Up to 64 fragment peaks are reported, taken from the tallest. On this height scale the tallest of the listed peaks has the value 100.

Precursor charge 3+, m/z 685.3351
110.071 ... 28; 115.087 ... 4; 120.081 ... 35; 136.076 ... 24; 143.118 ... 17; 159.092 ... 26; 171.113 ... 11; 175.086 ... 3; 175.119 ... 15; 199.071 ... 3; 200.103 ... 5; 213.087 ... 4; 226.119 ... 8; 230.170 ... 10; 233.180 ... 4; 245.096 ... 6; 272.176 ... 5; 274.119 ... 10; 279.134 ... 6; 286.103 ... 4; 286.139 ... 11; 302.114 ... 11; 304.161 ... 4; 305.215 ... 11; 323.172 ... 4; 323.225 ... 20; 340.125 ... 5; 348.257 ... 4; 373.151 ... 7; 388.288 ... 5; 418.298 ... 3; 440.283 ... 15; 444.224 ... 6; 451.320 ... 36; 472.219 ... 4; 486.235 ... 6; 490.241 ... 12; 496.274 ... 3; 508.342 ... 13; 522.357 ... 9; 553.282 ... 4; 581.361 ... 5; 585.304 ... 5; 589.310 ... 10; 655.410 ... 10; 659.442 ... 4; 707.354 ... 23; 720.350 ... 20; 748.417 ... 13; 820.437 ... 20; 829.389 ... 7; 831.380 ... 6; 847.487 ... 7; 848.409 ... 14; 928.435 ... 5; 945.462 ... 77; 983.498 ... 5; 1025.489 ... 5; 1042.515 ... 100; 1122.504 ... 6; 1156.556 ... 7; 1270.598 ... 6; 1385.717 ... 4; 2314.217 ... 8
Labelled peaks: y1 +R 175.119 | y2 +E 304.161 | y3 +W 490.241 | y4 +V 589.310 | y5 +M 720.350 | y6 +Q 848.409 | y7 +P 945.462 | y8 +P 1042.515 | y9 +N 1156.556 | y10 +N 1270.598 | b2 +VA 171.113 | b3 +D 286.139 | b4 +W 472.219 | b5 +L 585.304 | y6-NH3 831.380 | y7-NH3 928.435 | y8-NH3 1025.489 | a2 143.118 | a4 444.224 | int. AQ 200.103 | int. PQ 226.119 | int. DW-CO 274.119 | int. DW 302.114 | int. PPQ 323.172 | int. ADW 373.151 | int. ADWL 486.235 | int. PPQMV 553.282 | W immonium 159.092
Call: VADWLAQNNPPQMVWER (0.99)
Modified residues: none
Chemical formula: C92H136N26O26S
Monoisotopic mass: 2052.9840 Da
Bond coverage: 14 of 16
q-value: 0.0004
Stretches of unproven order: V1-A2, A6-Q7

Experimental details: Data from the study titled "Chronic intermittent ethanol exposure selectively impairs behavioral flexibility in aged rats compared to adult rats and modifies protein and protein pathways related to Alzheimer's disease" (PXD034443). This sample is of Rattus norvegicus origin. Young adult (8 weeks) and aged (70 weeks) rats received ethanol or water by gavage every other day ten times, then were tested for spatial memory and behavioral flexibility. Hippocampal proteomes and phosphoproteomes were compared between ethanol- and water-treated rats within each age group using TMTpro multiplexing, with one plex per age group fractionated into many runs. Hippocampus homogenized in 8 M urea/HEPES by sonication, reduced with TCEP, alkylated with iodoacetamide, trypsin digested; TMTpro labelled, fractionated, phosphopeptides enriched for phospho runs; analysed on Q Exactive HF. Recorded for this sample: material: hippocampus; time: young adult (8 weeks old at start); tmt mix: ethanol gavage and water gavage rats; fraction: 21. The proteins underwent trypsin digestion. Spectra were acquired on Q Exactive HF.